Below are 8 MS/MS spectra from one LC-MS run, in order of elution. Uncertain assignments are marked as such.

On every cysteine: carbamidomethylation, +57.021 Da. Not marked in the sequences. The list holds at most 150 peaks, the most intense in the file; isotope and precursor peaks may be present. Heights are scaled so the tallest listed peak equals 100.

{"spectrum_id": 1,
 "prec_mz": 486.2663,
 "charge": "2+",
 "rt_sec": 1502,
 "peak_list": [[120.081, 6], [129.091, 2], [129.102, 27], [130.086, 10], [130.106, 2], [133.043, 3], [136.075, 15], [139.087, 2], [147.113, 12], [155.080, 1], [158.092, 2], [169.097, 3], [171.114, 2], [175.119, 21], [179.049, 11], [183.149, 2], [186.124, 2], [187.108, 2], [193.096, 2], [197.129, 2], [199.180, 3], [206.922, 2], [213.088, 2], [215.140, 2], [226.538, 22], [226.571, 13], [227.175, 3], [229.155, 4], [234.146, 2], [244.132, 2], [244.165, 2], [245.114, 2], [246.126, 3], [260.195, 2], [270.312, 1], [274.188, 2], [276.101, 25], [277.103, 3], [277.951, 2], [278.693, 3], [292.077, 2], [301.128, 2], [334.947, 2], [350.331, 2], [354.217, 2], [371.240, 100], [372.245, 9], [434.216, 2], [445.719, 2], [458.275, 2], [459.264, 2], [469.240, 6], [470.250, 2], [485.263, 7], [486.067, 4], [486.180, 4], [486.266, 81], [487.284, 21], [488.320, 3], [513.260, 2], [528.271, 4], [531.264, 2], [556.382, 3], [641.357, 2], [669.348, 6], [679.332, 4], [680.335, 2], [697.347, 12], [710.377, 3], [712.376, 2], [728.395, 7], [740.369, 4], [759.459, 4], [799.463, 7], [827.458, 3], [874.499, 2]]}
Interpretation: unknown

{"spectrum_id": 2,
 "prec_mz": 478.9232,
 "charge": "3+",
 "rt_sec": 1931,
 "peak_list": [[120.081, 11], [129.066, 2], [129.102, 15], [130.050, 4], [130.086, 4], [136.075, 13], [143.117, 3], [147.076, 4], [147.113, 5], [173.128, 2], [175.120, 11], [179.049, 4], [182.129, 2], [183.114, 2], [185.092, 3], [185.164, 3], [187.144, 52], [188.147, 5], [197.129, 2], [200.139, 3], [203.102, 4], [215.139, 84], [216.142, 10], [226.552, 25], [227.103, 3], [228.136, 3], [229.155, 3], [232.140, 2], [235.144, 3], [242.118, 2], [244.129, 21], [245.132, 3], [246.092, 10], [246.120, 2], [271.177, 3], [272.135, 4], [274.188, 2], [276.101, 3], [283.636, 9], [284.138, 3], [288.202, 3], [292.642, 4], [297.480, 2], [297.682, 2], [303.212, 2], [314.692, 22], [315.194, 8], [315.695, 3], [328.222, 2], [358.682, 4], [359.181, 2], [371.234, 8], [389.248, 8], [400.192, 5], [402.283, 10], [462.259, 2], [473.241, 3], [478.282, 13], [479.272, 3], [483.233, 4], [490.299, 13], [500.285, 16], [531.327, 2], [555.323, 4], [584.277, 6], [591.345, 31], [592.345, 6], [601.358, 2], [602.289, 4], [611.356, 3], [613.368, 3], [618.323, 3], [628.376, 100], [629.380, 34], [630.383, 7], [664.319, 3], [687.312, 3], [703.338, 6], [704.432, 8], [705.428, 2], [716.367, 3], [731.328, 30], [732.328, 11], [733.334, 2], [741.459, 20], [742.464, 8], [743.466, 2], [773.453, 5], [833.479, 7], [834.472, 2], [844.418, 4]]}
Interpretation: unknown

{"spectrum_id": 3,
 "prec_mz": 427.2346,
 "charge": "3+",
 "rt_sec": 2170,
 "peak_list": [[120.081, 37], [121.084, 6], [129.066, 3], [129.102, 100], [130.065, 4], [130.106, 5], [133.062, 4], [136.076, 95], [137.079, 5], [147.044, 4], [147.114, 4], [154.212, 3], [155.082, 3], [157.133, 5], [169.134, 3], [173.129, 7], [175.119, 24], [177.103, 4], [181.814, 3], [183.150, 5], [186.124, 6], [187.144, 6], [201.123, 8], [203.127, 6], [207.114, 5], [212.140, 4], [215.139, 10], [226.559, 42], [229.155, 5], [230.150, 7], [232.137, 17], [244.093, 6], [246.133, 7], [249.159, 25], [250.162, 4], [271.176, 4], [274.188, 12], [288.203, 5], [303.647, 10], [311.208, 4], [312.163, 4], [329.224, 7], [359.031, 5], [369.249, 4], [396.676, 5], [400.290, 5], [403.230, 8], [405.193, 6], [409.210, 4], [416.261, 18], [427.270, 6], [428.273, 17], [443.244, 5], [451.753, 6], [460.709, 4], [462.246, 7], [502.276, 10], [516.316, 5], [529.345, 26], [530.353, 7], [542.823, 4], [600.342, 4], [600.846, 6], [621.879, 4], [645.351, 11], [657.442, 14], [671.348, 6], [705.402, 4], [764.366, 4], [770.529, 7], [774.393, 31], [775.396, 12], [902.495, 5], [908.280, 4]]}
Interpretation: unassigned

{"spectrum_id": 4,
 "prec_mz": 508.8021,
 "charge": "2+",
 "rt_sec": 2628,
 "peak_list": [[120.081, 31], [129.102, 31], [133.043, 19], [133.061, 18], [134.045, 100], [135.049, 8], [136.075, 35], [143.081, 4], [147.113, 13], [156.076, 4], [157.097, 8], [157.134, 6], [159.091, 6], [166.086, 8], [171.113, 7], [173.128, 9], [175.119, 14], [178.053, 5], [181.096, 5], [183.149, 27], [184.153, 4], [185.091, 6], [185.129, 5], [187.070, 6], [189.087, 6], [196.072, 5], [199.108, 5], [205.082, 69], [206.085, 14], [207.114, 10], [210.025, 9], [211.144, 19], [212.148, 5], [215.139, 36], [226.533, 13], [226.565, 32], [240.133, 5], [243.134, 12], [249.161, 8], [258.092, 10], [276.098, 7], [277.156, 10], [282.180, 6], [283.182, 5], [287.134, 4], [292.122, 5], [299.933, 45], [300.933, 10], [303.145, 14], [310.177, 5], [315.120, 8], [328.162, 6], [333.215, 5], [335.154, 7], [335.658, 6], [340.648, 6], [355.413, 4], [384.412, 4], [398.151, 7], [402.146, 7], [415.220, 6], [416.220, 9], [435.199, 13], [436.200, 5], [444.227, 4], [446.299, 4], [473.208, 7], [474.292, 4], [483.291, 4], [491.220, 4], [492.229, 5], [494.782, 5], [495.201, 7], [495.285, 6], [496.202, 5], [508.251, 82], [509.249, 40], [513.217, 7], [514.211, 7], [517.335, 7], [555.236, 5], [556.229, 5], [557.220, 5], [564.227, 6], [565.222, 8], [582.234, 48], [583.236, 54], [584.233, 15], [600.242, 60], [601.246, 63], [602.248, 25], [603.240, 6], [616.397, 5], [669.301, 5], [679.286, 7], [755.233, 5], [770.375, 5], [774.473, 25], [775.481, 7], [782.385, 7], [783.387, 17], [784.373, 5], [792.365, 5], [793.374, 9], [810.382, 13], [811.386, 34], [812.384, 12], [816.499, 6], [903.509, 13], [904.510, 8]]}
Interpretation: IEGTVAISVK (confidence 90%)
Peak identities:
147.113 y1
333.215 y3
446.299 y4
517.335 y5
616.397 y6
774.473 y8
903.509 y9
243.134 b2
129.102 y1-H2O
215.139 a2
775.481 y8 M+1
904.510 y9 M+1

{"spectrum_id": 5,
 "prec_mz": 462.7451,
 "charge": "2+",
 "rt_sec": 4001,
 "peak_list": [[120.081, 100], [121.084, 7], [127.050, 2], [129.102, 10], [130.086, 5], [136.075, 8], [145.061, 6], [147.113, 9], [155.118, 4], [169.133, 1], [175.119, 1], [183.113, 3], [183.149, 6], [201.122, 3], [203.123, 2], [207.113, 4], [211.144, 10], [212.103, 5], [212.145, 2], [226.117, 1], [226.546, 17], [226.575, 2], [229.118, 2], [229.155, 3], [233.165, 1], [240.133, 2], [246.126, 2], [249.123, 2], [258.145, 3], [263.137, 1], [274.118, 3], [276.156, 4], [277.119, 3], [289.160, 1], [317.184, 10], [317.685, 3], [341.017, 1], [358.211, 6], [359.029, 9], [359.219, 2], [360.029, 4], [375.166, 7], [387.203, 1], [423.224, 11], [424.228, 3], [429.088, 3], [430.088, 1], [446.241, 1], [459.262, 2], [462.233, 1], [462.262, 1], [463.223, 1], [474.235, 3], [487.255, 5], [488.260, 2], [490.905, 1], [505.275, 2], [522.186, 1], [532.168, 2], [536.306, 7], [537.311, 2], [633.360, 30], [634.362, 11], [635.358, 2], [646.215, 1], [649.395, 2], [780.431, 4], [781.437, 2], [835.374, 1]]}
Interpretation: GSFPLFEK (confidence 98%)
Peak identities:
147.113 y1
276.156 y2
423.224 y3
536.306 y4
633.360 y5
317.184 y5^2
780.431 y6
145.061 b2
129.102 y1-H2O
130.086 y1-NH3
258.145 y2-H2O
127.050 b2-H2O
274.118 b3-H2O
183.149 int. PL-CO
211.144 int. PL
249.123 int. FE-CO
277.119 int. FE
358.211 int. FPL
487.255 int. PLFE
120.081 Imm-F
121.084 Imm-F M+1
212.145 int. PL M+1
317.685 y5^2 M+1
424.228 y3 M+1
488.260 int. PLFE M+1
537.311 y4 M+1
634.362 y5 M+1
781.437 y6 M+1

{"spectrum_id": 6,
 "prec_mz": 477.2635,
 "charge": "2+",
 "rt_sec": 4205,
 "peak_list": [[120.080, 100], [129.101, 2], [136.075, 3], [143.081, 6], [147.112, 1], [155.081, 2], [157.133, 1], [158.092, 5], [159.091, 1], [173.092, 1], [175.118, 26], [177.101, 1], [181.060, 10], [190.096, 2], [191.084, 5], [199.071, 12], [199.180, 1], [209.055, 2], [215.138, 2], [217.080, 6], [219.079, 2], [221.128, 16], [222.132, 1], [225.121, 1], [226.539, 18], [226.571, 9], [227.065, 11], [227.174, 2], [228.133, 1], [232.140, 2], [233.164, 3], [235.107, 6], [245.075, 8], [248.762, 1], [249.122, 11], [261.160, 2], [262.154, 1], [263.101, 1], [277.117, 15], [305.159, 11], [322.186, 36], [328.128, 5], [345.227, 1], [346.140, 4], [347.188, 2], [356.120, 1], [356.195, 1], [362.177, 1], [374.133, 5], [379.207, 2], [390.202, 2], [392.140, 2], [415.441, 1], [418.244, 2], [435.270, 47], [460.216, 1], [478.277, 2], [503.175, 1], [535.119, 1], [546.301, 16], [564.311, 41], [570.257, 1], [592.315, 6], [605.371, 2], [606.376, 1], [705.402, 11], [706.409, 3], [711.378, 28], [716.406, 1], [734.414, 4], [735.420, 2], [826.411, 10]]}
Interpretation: TFLNVGFR (confidence 60%)
Peak identities:
175.118 y1
322.186 y2
379.207 y3
592.315 y5
705.402 y6
249.122 b2
158.092 y1-NH3
305.159 y2-NH3
362.177 y3-NH3
221.128 a2
228.133 int. LN
233.164 int. FL-CO
261.160 int. FL
120.080 Imm-F
222.132 a2 M+1
706.409 y6 M+1
Apparently also in the isolation window: EDFEIFR/2 at m/z 478.23, with b2 245.075, y3 435.270, y4 564.311, y5 711.378, y6 826.411

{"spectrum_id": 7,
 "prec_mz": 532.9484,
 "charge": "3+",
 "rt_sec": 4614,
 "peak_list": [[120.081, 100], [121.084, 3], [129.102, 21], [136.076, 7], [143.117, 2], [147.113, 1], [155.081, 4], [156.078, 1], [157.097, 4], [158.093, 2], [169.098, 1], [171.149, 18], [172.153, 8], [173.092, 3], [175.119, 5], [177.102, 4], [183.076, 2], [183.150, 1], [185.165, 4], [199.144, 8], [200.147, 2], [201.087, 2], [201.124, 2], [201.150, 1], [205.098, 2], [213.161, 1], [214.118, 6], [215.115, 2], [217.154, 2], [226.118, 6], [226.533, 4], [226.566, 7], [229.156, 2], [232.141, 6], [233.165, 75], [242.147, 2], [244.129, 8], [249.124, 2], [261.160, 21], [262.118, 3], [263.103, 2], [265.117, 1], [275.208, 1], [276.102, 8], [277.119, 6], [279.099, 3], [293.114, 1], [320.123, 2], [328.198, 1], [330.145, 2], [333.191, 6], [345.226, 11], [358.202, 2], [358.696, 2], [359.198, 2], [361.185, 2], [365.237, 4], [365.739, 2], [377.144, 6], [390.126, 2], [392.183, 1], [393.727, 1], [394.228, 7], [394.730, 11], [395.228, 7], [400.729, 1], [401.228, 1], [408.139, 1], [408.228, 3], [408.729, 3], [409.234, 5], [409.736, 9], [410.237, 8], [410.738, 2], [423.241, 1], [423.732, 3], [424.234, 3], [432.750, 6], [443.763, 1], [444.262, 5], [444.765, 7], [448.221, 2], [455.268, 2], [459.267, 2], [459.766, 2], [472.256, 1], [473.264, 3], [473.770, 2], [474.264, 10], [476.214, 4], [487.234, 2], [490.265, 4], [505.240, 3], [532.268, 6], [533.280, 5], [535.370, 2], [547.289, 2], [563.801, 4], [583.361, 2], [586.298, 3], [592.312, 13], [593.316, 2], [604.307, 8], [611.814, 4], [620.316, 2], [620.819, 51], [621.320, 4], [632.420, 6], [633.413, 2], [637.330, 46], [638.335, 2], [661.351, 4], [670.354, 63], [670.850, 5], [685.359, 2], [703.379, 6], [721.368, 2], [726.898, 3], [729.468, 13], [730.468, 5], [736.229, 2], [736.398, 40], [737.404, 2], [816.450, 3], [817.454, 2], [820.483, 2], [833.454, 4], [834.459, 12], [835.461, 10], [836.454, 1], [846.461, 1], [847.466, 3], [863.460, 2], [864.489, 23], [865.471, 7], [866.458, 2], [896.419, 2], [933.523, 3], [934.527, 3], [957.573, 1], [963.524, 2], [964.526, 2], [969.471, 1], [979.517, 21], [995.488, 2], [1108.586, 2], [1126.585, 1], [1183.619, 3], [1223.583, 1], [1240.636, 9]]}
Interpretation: EAFEYDIPPFIKK (confidence 45%)
Peak identities:
147.113 y1
275.208 y2
535.370 y4
632.420 y5
729.468 y6
365.237 y6^2
957.573 y8
201.087 b2
129.102 y1-H2O
183.076 b2-H2O
330.145 b3-H2O
173.092 a2
120.081 Imm-F
136.076 Imm-Y
121.084 Imm-F M+1
365.739 y6^2 M+1
730.468 y6 M+1

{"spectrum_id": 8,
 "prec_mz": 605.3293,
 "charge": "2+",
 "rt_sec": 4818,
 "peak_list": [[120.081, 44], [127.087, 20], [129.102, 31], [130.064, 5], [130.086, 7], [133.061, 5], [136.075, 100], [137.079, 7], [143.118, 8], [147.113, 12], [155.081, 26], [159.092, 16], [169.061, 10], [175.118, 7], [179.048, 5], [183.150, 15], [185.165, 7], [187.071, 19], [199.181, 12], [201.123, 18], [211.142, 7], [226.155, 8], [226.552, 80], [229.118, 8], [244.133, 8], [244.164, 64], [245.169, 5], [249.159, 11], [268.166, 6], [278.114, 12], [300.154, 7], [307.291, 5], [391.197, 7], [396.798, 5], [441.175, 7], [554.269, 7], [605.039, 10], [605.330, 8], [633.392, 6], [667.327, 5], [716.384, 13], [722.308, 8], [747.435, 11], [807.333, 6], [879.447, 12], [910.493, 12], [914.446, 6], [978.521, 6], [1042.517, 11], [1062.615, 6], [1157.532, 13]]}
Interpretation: EGLYNYLLPK (confidence 95%)
Peak identities:
147.113 y1
244.164 y2
633.392 y5
747.435 y6
910.493 y7
187.071 b2
300.154 b3
129.102 y1-H2O
130.086 y1-NH3
226.155 y2-H2O
169.061 b2-H2O
722.308 b6-H2O
605.330 prec^2
391.197 int. LYN
441.175 int. YNY
136.075 Imm-Y
137.079 Imm-Y M+1
245.169 y2 M+1

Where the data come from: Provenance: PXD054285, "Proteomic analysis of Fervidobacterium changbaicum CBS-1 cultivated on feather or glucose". The sample is from Fervidobacterium changbaicum. Comparative shotgun proteomics of the thermophilic bacterium Fervidobacterium changbaicum CBS-1 grown anaerobically on chicken feather or glucose as sole carbon source. Cellular proteome and exoproteome were analysed to find enzymes involved in feather keratin degradation. Sample details: strain: CBS-1; genome: CP026721. Proteins were digested with trypsin. Acquisition was done on Orbitrap Exploris 480.